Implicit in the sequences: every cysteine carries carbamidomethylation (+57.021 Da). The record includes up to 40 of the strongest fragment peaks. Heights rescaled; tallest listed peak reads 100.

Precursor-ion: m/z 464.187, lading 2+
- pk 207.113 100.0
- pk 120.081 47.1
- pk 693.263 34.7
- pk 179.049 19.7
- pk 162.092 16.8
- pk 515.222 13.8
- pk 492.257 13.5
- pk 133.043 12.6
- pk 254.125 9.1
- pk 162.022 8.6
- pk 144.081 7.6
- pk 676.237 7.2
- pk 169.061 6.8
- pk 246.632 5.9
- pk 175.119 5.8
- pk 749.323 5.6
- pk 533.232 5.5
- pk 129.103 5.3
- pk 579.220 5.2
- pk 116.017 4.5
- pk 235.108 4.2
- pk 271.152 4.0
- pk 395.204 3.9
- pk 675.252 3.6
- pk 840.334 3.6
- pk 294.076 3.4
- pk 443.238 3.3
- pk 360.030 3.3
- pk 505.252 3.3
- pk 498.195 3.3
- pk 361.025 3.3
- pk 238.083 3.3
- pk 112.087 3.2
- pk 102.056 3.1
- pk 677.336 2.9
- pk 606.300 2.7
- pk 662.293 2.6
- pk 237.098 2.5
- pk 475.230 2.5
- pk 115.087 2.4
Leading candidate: SFNREDC
Certainty: 99%
Mods: only the fixed ones | Elemental formula: C36H54N12O15S | Calculated monoisotopic mass: 926.3552 Da | Intensity explained: 69% | Backbone bonds with an ion: 6 of 6 | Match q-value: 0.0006 | Neutral mass: 926.359 Da | Residues the ladder does not order: none
Identified fragments: imm. E 102.056 | imm. R-NH3 112.087 | imm. F 120.081 | imm. C(cam) 133.043 | y1 179.049 | a2 207.113 | b2 235.108 | int(NR) 271.152 | y2 294.076 | b4 505.252 | int(NRED) 515.222 | y4 579.220 | y5-H2O 675.252 | y5-NH3 676.237 | y5 693.263 | b6 749.323 | y6 840.334

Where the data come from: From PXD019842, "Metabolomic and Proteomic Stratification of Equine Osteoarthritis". The material is from Equus caballus. Sample details: material: synovial fluid; extract: native (no depletion). Proteins were cut into peptides with trypsin. The data come from Q Exactive.